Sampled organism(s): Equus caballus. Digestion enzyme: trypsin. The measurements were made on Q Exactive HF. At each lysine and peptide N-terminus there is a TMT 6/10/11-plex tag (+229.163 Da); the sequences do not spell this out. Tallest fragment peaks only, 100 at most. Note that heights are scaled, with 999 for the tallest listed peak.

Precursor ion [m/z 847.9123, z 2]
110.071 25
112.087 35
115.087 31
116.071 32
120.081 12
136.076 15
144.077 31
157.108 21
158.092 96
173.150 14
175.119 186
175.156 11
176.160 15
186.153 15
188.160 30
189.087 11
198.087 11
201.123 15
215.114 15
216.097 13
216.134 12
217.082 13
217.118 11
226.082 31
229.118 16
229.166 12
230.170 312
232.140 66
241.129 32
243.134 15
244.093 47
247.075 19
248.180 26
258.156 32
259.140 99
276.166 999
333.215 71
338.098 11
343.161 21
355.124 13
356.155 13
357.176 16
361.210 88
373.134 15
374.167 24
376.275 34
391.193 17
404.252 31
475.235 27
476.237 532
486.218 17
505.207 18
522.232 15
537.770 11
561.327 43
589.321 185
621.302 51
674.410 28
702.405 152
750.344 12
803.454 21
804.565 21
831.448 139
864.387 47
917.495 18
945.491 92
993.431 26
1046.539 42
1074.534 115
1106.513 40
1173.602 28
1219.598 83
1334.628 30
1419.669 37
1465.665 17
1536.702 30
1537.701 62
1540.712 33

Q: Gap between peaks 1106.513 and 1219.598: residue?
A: The difference is 113.085, which corresponds to leucine or isoleucine (L/I), residue mass 113.084.

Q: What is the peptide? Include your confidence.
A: MDILENEVMDTR (very high, 99%)

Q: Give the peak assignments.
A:
| m/z | ion |
|---|---|
| 175.119 | y1+ |
| 276.166 | y2+ |
| 391.193 | y3+ |
| 522.232 | y4+ |
| 621.302 | y5+ |
| 750.344 | y6+ |
| 864.387 | y7+ |
| 993.431 | y8+ |
| 1106.513 | y9+ |
| 1219.598 | y10+ |
| 1334.628 | y11+ |
| 361.210 | b1+ |
| 476.237 | b2+ |
| 589.321 | b3+ |
| 702.405 | b4+ |
| 831.448 | b5+ |
| 945.491 | b6+ |
| 1074.534 | b7+ |
| 1173.602 | b8+ |
| 1419.669 | b10+ |
| 157.108 | y1-H2O+ |
| 158.092 | y1-NH3+ |
| 258.156 | y2-H2O+ |
| 259.140 | y2-NH3+ |
| 374.167 | y3-NH3+ |
| 505.207 | y4-NH3+ |
| 333.215 | a1+ |
| 561.327 | a3+ |
| 674.410 | a4+ |
| 803.454 | a5+ |
| 917.495 | a6+ |
| 1046.539 | a7+ |
| 189.087 | internal-DT-CO |
| 201.123 | internal-DI-CO |
| 216.097 | internal-EN-CO |
| 217.082 | internal-DT |
| 226.082 | internal-EN-H2O |
| 229.118 | internal-DI |
| 243.134 | internal-LE |
| 244.093 | internal-EN |
| 247.075 | internal-MD |
| 343.161 | internal-NEV |
| 355.124 | internal-ENE-H2O |
| 357.176 | internal-LEN |
| 373.134 | internal-ENE |
| 486.218 | internal-LENE |
| 112.087 | imm R-NH3 |
| 230.170 | intact tag |

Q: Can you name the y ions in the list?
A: y1, y2, y3, y4, y5, y6, y7, y8, y9, y10 and y11.

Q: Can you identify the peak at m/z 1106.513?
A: The ion observed at m/z 1106.513 is y9+. It represents the last 9 residues (LENEVMDTR), charge 1+.